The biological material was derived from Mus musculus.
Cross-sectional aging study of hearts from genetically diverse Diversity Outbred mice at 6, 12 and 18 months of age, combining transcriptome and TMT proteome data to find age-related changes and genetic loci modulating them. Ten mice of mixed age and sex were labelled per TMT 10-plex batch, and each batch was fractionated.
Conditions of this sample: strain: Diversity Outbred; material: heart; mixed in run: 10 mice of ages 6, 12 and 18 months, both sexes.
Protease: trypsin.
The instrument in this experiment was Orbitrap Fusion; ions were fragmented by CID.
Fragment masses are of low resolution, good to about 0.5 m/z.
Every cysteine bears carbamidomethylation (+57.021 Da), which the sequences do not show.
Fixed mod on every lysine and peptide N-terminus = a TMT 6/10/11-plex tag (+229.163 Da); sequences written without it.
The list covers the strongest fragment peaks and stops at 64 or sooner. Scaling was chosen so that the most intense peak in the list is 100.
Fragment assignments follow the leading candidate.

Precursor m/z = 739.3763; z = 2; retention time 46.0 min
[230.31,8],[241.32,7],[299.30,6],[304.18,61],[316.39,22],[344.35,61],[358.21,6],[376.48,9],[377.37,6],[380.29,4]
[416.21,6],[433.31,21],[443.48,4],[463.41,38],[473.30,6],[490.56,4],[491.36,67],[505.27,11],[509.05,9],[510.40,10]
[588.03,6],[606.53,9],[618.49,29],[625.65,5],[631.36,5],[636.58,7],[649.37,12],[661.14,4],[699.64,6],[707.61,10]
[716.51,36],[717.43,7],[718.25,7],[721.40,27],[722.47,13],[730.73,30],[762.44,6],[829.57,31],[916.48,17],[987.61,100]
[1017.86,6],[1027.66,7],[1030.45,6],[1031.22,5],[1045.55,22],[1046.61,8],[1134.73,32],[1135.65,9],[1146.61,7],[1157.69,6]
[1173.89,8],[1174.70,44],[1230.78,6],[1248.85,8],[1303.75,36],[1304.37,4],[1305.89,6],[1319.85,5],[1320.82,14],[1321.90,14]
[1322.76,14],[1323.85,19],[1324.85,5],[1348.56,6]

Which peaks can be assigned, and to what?
* 987.61 = y8
* 491.36 = b2
* 304.18 = y2
* 344.35 = b1
* 1174.70 = b8
* 463.41 = a2
* 716.51 = b4
* 1303.75 = b9
* 1134.73 = y9
* 829.57 = b5
* 730.73 = parent-H2O²⁺
* 1045.55 = b7
* 316.39 = a1 or y5-H2O²⁺
* 433.31 = y3
* 916.48 = b6
* 649.37 = y5
* 1135.65 = y9 isotope
* 1046.61 = b7 isotope
* 1146.61 = a8
* 717.43 = b4 isotope
* 1027.66 = b7-H2O
* 762.44 = y6
* 1157.69 = b8-NH3
* 416.21 = y3-NH3
* 473.30 = b2-H2O
* 631.36 = y5-H2O

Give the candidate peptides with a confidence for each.
NFPQLSEEER
Conf.: 0.99
Not ruled out: n/a

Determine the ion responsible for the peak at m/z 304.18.
The identity of the m/z 304.18 peak is y2: the last 2 residues (ER), charge 1+.

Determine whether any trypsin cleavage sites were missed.
Zero missed sites.

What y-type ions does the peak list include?
y2, y3, y5, y6, y8 and y9.

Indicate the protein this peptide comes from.
Transmembrane protein 41B (Tmem41b, Q8K1A5), residues 74 to 83.